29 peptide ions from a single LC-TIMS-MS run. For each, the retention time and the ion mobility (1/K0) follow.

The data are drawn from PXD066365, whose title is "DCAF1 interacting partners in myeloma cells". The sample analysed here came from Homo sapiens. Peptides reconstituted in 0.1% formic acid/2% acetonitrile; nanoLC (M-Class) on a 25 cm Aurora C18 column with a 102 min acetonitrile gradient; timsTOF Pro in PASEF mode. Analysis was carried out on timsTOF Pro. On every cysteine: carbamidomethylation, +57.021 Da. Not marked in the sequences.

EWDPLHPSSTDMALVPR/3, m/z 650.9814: 91.2 min, 1/K0 0.861
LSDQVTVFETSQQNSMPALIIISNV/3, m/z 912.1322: 115.9 min, 1/K0 0.977
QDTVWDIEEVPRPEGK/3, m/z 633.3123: 78.6 min, 1/K0 0.881
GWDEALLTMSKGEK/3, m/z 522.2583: 79.3 min, 1/K0 0.837
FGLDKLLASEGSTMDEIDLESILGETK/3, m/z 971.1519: 112.2 min, 1/K0 0.984
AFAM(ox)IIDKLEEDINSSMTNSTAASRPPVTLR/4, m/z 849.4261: 107.5 min, 1/K0 1.027
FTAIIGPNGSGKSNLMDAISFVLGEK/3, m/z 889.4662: 111.3 min, 1/K0 0.975
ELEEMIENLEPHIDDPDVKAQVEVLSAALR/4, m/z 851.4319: 110.5 min, 1/K0 1.034
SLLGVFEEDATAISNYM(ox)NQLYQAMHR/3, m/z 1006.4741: 117.1 min, 1/K0 1.074
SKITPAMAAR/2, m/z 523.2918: 33.2 min, 1/K0 0.836
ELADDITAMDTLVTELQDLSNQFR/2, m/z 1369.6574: 119.0 min, 1/K0 1.374
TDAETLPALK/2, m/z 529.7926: 56.0 min, 1/K0 0.835
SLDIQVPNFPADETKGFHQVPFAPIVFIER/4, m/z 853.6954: 108.6 min, 1/K0 0.981
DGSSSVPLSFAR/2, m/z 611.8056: 68.8 min, 1/K0 0.861
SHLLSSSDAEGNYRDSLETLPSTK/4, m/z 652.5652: 68.1 min, 1/K0 0.880
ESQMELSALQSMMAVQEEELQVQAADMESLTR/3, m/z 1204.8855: 115.9 min, 1/K0 1.179
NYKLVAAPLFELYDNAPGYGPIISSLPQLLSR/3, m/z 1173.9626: 116.2 min, 1/K0 1.127
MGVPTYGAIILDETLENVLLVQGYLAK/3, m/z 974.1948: 119.0 min, 1/K0 1.110
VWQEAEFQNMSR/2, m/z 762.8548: 68.7 min, 1/K0 0.990
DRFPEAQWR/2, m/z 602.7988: 54.3 min, 1/K0 0.871
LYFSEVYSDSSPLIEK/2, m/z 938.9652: 93.9 min, 1/K0 1.118
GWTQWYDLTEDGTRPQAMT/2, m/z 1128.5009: 96.8 min, 1/K0 1.192
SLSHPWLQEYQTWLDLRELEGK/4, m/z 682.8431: 101.9 min, 1/K0 0.897
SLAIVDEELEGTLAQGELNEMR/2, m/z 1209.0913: 105.5 min, 1/K0 1.263
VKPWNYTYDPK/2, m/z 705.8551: 54.3 min, 1/K0 0.971
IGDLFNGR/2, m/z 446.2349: 56.6 min, 1/K0 0.757
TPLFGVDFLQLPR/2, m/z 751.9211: 109.0 min, 1/K0 1.006
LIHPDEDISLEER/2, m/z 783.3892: 62.8 min, 1/K0 1.017
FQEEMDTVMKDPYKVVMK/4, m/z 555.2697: 81.4 min, 1/K0 0.834